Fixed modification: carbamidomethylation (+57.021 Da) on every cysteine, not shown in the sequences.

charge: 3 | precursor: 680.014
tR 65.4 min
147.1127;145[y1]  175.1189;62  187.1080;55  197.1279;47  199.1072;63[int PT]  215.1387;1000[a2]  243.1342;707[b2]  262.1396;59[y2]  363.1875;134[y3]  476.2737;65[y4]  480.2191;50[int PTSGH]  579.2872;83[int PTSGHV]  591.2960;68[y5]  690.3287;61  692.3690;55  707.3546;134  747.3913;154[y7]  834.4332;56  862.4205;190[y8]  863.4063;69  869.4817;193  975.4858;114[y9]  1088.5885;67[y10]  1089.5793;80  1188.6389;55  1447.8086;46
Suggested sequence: LEEPTSGHVIIDGVDLTDK
Confidence in the match: 99%
Chemical formula: C88H144N22O33
Theoretical neutral mass: 2037.0266 Da
Intensity explained: 76%
Bond coverage: 10 of 18
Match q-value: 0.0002
Residues whose order the peaks leave open: L1-E2, E3-V9, G13-V14

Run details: organism=Microbacterium sp. Sample conditions: strain: HG3. For digestion, trypsin was used. These spectra were measured on Q Exactive HF.